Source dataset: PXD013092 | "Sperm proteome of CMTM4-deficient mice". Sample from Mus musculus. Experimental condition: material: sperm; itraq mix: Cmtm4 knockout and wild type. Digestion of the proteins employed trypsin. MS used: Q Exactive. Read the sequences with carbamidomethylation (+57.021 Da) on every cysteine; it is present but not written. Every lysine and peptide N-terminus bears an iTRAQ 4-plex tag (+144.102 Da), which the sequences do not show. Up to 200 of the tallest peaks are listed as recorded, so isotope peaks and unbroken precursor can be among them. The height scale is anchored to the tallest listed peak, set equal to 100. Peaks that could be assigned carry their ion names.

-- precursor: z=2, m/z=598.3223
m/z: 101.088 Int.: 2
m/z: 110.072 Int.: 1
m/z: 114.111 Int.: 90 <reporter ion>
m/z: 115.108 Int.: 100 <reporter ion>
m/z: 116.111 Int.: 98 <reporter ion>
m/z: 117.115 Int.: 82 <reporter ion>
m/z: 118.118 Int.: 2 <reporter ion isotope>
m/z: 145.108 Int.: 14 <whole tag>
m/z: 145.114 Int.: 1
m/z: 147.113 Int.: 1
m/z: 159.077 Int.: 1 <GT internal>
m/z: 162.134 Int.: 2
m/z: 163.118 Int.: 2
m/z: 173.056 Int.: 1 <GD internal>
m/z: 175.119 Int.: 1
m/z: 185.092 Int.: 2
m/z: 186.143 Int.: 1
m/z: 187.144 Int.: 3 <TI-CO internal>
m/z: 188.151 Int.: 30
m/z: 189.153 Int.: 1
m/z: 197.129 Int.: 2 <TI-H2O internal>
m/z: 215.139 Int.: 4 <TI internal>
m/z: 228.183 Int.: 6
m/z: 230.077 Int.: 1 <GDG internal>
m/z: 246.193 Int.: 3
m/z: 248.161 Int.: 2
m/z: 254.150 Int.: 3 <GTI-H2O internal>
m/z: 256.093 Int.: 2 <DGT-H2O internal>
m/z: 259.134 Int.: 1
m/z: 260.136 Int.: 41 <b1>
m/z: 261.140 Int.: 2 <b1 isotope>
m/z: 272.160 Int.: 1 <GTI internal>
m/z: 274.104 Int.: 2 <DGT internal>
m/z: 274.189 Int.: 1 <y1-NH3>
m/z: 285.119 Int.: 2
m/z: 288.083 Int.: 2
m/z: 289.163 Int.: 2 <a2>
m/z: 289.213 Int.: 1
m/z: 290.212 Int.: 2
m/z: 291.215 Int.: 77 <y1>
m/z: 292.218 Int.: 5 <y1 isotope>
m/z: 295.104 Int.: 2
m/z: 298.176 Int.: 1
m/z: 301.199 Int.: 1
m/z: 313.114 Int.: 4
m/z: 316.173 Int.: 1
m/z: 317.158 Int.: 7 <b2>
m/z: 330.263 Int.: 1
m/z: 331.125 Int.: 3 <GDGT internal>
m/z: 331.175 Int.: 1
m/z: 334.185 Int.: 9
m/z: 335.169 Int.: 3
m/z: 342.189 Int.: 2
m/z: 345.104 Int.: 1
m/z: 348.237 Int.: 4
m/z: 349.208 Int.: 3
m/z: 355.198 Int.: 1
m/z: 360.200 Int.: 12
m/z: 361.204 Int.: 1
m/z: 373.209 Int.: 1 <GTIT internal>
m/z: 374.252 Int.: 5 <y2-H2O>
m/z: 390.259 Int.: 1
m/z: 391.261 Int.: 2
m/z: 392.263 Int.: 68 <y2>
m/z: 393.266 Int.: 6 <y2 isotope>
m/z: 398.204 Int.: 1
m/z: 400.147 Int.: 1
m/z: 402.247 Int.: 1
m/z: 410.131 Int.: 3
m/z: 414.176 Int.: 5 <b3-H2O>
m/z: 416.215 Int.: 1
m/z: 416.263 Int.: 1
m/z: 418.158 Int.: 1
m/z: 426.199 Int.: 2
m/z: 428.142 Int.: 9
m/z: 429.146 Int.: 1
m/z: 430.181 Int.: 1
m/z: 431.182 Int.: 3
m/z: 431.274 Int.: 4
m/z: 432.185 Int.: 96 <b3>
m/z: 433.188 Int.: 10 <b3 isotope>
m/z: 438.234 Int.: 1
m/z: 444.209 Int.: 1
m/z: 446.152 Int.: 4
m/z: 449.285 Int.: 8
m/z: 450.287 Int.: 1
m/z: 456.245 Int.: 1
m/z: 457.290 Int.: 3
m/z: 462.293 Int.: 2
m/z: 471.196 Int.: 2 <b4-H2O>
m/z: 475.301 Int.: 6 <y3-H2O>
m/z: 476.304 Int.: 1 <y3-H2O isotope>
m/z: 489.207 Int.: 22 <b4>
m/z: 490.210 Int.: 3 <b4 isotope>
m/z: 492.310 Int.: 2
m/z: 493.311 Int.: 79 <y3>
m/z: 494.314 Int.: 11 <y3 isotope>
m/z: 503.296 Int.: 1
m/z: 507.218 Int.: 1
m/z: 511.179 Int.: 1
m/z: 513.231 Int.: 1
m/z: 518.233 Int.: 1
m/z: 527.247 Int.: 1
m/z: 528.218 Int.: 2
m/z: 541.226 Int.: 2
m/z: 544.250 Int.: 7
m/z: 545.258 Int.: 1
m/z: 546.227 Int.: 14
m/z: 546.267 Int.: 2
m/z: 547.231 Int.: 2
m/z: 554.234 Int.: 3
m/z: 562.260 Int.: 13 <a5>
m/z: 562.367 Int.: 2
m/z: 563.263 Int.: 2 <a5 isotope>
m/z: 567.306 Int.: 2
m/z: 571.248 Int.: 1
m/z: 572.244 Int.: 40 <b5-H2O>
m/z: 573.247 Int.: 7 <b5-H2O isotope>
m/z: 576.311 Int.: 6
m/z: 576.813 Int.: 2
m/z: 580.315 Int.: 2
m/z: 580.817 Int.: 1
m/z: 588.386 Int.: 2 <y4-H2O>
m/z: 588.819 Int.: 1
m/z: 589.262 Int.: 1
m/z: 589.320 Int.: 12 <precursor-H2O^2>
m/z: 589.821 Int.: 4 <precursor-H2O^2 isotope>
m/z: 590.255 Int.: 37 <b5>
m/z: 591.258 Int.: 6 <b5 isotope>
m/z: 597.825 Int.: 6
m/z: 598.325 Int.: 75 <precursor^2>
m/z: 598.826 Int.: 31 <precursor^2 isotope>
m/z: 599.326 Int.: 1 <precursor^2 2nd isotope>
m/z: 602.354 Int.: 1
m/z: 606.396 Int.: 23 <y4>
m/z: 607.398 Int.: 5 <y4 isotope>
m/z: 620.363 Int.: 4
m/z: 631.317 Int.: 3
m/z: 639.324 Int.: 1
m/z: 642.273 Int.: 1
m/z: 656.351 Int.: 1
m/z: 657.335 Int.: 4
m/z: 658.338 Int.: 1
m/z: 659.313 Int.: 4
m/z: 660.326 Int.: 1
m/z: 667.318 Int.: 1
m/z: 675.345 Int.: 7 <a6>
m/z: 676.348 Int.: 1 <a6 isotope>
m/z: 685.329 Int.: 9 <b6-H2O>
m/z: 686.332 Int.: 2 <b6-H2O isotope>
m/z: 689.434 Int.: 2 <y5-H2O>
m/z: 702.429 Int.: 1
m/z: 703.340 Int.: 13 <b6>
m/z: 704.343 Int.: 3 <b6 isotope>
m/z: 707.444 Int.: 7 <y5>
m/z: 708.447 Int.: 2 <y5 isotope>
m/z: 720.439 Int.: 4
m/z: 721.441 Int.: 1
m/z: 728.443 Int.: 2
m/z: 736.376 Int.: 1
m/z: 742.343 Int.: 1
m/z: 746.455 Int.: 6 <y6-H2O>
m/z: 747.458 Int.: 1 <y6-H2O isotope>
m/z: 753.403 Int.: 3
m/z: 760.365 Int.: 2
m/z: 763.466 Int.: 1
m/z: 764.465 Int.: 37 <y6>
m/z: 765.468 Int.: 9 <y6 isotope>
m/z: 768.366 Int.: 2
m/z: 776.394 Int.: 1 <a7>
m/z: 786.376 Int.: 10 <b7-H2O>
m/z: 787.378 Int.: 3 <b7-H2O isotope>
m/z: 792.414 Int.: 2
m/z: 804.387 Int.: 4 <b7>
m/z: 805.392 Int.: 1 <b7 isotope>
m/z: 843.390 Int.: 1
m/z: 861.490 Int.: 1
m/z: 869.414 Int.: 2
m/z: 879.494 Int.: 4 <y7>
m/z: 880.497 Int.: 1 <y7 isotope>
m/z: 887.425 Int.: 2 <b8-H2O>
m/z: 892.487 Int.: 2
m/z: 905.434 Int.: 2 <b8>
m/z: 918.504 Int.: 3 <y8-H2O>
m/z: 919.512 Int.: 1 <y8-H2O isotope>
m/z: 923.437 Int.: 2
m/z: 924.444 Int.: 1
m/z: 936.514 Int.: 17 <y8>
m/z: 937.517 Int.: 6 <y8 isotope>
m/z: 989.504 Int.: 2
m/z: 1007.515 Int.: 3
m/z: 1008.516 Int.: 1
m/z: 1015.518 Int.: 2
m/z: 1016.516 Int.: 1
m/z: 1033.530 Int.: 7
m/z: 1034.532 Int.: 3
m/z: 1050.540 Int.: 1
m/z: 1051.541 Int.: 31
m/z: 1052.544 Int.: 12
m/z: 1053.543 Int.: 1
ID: DGDGTITTK (0.99)
PTMs: only the fixed ones
Mass error: -2.9 ppm
Intensity explained: 79%
Bond coverage: 8 of 8